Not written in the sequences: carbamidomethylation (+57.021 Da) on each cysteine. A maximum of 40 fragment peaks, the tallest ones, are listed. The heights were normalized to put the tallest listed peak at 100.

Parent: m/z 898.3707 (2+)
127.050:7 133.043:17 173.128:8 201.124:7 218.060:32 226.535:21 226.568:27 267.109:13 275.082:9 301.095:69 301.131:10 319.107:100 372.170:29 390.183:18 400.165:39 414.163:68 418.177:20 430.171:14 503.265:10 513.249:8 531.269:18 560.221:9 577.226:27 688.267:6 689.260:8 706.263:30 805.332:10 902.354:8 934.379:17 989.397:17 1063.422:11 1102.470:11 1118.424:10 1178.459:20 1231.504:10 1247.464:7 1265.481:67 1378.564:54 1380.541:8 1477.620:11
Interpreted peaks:
133.04 → a(1)
173.13 → internal-TV-CO
201.12 → internal-TV
218.06 → b(2)
267.11 → internal-HE
301.10 → b(3)-H2O
301.13 → internal-YH
319.11 → b(3)
390.18 → a(4)
400.17 → b(4)-H2O
414.16 → y(3)
418.18 → b(4)
430.17 → internal-EYH
513.25 → b(5)-H2O
577.23 → y(4)
706.26 → y(5)
805.33 → y(6)
934.38 → y(7)
1063.42 → y(8)
1178.46 → y(9)
1247.46 → y(10)-H2O
1265.48 → y(10)
1378.56 → y(11)
1477.62 → y(12)
Best match: CGTVLSDEEVEYHEE (0.99)
PTMs: only the fixed ones
Chemical formula: C74H110N18O32S
Calculated mass: 1794.7254 Da
Intensity explained: 77%
Source protein: Valine--tRNA ligase (valS, H9UBI1)
Measured neutral mass: 1794.727 Da
Stretches of unproven order: C1-G2, H13-E15

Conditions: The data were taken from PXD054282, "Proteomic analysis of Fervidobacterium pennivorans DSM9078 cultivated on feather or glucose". The sample originates from Fervidobacterium pennivorans DSM 9078. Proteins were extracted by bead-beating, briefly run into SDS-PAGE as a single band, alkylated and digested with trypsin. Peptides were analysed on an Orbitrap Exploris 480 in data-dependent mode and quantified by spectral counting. The sample: strain: DSM 9078; genome: CP003260. Digest: trypsin. The instrument used was Orbitrap Exploris 480.